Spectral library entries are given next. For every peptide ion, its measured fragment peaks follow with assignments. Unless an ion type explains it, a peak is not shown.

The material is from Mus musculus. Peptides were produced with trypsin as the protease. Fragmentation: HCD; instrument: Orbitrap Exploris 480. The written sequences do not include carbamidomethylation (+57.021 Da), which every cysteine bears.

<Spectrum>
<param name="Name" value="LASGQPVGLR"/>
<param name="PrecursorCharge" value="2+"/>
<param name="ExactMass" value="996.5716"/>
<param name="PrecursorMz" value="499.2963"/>
<mz_array>112.087 117.066 143.118 145.061 157.109 157.133 158.092 159.076 169.133 171.113 175.119 185.128 186.087 197.129 216.098 254.150 255.109 271.175 272.159 273.119 288.203 311.172 325.186 328.198 329.186 344.157 345.224 444.293 524.320 541.345 652.378 669.405 709.394 726.425 795.451 796.435 813.456 866.483 867.466 884.494</mz_array>
<intensity_array>24 21 21 76 17 406 50 48 39 18 330 265 38 41 21 37 32 92 42 97 23 27 116 83 26 31 100 40 105 999 42 72 21 226 24 53 811 25 27 299</intensity_array>
<label>"immonium R-NH3" "internal SG-CO" "internal GL-CO" "internal SG" "y1-H2O" "a2" "y1-NH3" "internal AS" "internal PV-CO" "internal GL" "y1" "b2" "internal GQ" "internal PV" "internal ASG" "b3-H2O" "internal SGQ-H2O" "y5++" "b3" "internal SGQ" "y2" "b4-H2O" "internal QPV" "y3-NH3" "b4" "internal ASGQ" "y3" "y4" "y5-NH3" "y5" "y6-NH3" "y6" "y7-NH3" "y7" "y8-H2O" "y8-NH3" "y8" "y9-H2O" "y9-NH3" "y9"</label>
</Spectrum>
Confidence in the match: good

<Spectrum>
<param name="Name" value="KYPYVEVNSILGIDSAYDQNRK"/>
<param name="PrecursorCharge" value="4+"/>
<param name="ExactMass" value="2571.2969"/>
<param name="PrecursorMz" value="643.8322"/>
<mz_array>129.102 130.086 131.081 136.076 143.118 147.113 159.076 171.113 173.128 183.112 184.073 199.181 201.123 202.082 214.118 227.175 229.117 233.128 261.123 284.195 286.140 292.165 297.155 315.168 360.192 491.242 532.257 545.317 548.754 552.280 588.303 633.807 651.349 660.343 690.349 746.892 747.391 752.394 763.371 780.391 823.404 879.463 894.441 981.474 993.505 1062.529 1063.514 1080.529 1096.501 1209.584 1266.607 1379.699</mz_array>
<intensity_array>999 134 124 847 389 254 151 211 199 108 79 153 370 130 85 79 215 143 275 80 118 110 91 135 224 280 99 361 304 185 130 693 196 312 665 86 91 82 80 450 521 149 263 472 94 175 106 199 647 80 307 132</intensity_array>
<label>"y1-H2O" "y1-NH3" "internal SA-CO" "immonium Y" "internal LG-CO" "y1" "internal SA" "internal LG" "internal SI-CO" "internal SI-H2O" "internal NS-H2O" "internal IL-CO" "internal SI" "internal NS" "internal VN" "internal IL" "internal VE" "internal YP-CO" "internal YP" "internal ILG" "internal GID" "b2" "internal NSI-H2O" "internal NSI" "internal PYV" "y8++" "b9-NH3++" "y4" "y9++" "b4" "b10-H2O++" "y11++" "b5" "y5" "y12++" "y13++" "y13++ isotope" "a6" "b6-NH3" "b6" "y6" "b7" "y7" "y8" "b8" "b9-H2O" "b9-NH3" "b9" "y9" "y10" "y11" "y12"</label>
</Spectrum>
Confidence in the match: firm

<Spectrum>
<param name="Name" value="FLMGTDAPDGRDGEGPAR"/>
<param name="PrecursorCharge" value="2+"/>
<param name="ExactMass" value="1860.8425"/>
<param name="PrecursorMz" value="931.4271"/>
<mz_array>120.080 175.119 233.165 246.155 261.159 400.230 405.142 457.725 515.238 555.252 563.764 586.294 590.277 590.769 599.283 648.285 656.798 665.300 684.291 701.322 718.329 801.347 857.893 896.427 897.417 914.447 922.427 948.412 1109.495 1180.534 1276.561 1434.639 1453.638 1462.625 1584.663</mz_array>
<intensity_array>68 180 111 41 105 273 33 360 28 43 65 324 27 39 999 28 28 24 127 46 27 46 31 34 46 207 198 43 141 65 201 27 39 103 35</intensity_array>
<label>"immonium F" "y1" "a2" "y2" "b2" "y4" "internal MGTD" "y9++" "y10++" "y11-NH3++" "y11++" "y6" "y12-H2O++" "y12-NH3++" "y12++" "y13-NH3++" "y13++" "b6" "y7-NH3" "y7" "b7-H2O" "y16++" "y17++" "y9-H2O" "y9-NH3" "y9" "precursor-H2O++" "b9" "y11-NH3" "y12-NH3" "b12" "a14" "y15-NH3" "b14" "y16-NH3"</label>
</Spectrum>
Confidence in the match: firm